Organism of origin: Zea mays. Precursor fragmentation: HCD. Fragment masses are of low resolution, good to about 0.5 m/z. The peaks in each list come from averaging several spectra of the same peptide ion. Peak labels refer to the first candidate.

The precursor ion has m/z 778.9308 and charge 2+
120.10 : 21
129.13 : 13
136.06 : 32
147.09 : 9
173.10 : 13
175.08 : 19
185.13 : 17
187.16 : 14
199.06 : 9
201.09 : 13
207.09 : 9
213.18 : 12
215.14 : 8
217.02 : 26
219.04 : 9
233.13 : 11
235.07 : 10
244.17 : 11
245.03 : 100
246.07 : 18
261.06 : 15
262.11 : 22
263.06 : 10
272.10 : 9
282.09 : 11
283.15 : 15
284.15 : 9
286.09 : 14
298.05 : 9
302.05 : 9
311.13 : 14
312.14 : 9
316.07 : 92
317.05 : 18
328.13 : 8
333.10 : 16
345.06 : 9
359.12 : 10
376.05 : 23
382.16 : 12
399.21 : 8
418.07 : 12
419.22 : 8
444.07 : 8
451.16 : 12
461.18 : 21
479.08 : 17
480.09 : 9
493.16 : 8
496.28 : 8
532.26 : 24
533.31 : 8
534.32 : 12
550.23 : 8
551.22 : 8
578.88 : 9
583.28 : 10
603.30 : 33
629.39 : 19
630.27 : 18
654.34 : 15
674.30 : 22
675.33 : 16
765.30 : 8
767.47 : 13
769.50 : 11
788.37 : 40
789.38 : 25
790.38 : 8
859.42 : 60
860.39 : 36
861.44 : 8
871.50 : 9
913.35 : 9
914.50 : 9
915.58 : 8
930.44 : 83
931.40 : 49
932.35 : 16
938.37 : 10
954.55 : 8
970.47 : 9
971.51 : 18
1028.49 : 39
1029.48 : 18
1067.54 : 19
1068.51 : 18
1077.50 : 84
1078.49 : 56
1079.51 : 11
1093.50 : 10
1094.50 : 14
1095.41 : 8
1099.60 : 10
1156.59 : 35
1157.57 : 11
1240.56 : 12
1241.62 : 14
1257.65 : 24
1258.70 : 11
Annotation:
175.08	y1
359.12	y3
496.28	y4
583.28	y5
654.34	y6
767.47	y7
971.51	y9
1028.49	y10
1099.60	y11
550.23	y11++
1156.59	y12
578.88	y12++
1257.65	y13
629.39	y13++
187.16	b2
954.55	y9-NH3
282.09	b3-H2O
272.10	a3
120.10	immonium F
1029.48	y10 M+1
1157.57	y12 M+1
1258.70	y13 M+1
Proposed sequence: VSITGAGGFIASHIAR (confidence 99%)
Mods: none
Monoisotopic mass: 1555.8471 Da
Backbone bonds with an ion: 12 of 15
Order taken from the database: V1-S2, G8-F9, I14-A15